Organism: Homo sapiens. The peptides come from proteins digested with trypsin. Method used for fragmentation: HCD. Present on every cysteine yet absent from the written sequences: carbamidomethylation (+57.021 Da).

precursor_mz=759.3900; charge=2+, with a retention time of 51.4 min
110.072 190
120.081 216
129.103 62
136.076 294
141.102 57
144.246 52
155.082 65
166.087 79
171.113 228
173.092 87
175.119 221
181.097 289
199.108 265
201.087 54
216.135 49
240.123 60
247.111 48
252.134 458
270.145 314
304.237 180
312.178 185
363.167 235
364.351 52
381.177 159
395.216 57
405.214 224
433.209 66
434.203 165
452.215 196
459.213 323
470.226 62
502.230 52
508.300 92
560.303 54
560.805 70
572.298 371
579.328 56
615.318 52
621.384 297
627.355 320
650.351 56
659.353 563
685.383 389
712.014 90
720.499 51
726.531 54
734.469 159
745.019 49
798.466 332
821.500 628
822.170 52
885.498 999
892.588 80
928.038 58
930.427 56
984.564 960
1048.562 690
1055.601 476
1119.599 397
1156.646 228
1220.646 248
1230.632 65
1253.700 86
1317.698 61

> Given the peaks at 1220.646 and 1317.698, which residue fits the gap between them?
Peak-to-peak difference 97.052; matches proline (P), residue mass 97.053.

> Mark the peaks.
175.119: y1 +R; 312.178: y2 +H; 459.213: y3 +M[Oxidation]; 572.298: y4 +I; 685.383: y5 +L; 798.466: y6 +L; 885.498: y7 +S; 1048.562: y8 +Y; 1119.599: y9 +A; 560.303: y9++; 1220.646: y10 +T; 1317.698: y11 +P; 659.353: y11++; 201.087: b2 +EA; 470.226: b5 +PTA; 395.216: y3-CH4SO; 508.300: y4-CH4SO; 621.384: y5-CH4SO; 734.469: y6-CH4SO; 821.500: y7-CH4SO; 984.564: y8-CH4SO; 1055.601: y9-CH4SO; 1156.646: y10-CH4SO; 1253.700: y11-CH4SO; 627.355: y11-CH4SO++; 650.351: y11-H2O++; 381.177: b4-H2O; 452.215: b5-H2O; 173.092: a2; 270.145: a3; 171.113: int(PT-CO); 181.097: int(PT-H2O); 199.108: int(PT); 433.209: int(PTAY); 110.072: imm(H); 136.076: imm(Y); 560.805: y9++ iso1

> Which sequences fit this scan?
EAPTAYSLLIM[Oxidation]HR
Posterior probability: 0.90

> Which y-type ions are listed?
y1, y2, y3, y4, y5, y6, y7, y8, y9, y10 and y11.

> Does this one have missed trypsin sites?
The peptide contains none.

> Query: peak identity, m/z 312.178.
The peak at m/z 312.178 is assigned to y2, which represents the last 2 residues (HR), charge 1+.

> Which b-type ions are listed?
b2 and b5.